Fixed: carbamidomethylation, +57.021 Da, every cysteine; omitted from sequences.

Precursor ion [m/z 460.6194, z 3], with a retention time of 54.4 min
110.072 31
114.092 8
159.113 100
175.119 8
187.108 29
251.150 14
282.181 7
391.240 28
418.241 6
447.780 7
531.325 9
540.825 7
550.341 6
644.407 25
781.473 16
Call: SVISVIHLITAAR
How sure: 99%
Elemental formula: C62H110N18O17; Calculated mass: 1378.8296 Da; Share of listed intensity explained: 95%; Bond coverage: 8 of 12; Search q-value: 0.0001; Protein: CDP-diacylglycerol--inositol 3-phosphatidyltransferase (Cdipt, Q8VDP6); Position in protein: 187-199; Stretches of unproven order: S1-V2, S4-V5, T10-A12
Assigned peaks:
| m/z | ion |
|---|---|
| 110.07 | Imm-H |
| 159.11 | a2 |
| 175.12 | y1 |
| 187.11 | b2 |
| 251.15 | IH internal |
| 282.18 | b3-H2O |
| 391.24 | y7 2+ |
| 418.24 | y4 |
| 447.78 | y8 2+ |
| 531.33 | y5 |
| 540.83 | y10 2+ |
| 644.41 | y6 |
| 781.47 | y7 |

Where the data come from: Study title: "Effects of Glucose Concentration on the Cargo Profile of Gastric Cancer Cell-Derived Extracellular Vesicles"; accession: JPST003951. Biological source: Mus musculus. The study asks how glucose availability shapes the cargo of extracellular vesicles released by gastric cancer cells. GAN-KP mouse gastric cancer cells were cultured in normal glucose, high glucose or long-term high glucose (a model of chronic diabetes), and EVs from the conditioned media were profiled by proteomics and transcriptomics. Sample conditions: strain: GAN-KP gastric cancer cells; material: extracellular vesicles from conditioned medium. Protease for the digest: trypsin. The measurements were made on Q Exactive.